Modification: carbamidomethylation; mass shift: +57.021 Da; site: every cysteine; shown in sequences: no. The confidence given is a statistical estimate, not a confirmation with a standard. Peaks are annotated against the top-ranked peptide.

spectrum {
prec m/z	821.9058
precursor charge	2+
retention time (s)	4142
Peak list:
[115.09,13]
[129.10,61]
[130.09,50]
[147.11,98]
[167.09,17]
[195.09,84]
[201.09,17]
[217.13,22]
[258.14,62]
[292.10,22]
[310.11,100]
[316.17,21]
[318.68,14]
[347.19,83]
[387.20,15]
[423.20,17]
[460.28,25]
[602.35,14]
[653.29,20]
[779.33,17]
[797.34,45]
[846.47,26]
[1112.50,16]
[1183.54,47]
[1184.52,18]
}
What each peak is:
m/z 129.10: y1-H2O
m/z 130.09: y1-NH3
m/z 147.11: y1
m/z 167.09: a2
m/z 195.09: b2
m/z 201.09: internal AE
m/z 258.14: y2-H2O
m/z 292.10: b3-H2O
m/z 310.11: b3
m/z 316.17: internal PFA
m/z 347.19: y3
m/z 387.20: internal PFAA
m/z 423.20: b4
m/z 460.28: y4
m/z 602.35: y6
m/z 653.29: b6
m/z 779.33: b8-H2O
m/z 797.34: b8
m/z 846.47: y8
m/z 1112.50: b11
m/z 1183.54: b12
Best match: HGDLTEGSPFAAIAEK 0.99
PTMs: none; Molecular formula: C72H111N19O25; Monoisotopic mass: 1641.7999 Da; Precursor error: -1.7 ppm; Share of listed intensity explained: 93%; Bonds covered: 10 of 15; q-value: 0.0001; Neutral mass: 1641.797 Da; Order not shown by the fragments: H1-G2, T5-E6, G7-S8, P9-F10, A14-E15

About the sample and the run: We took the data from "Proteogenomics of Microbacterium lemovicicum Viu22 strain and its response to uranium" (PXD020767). The specimen is from Microbacterium sp. LEw-1055. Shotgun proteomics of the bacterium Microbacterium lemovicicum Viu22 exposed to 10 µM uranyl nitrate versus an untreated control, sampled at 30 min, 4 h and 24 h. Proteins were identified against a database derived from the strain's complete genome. Sample conditions: strain: Viu22. Peptides were generated by digestion with trypsin. Data acquired on Q Exactive HF.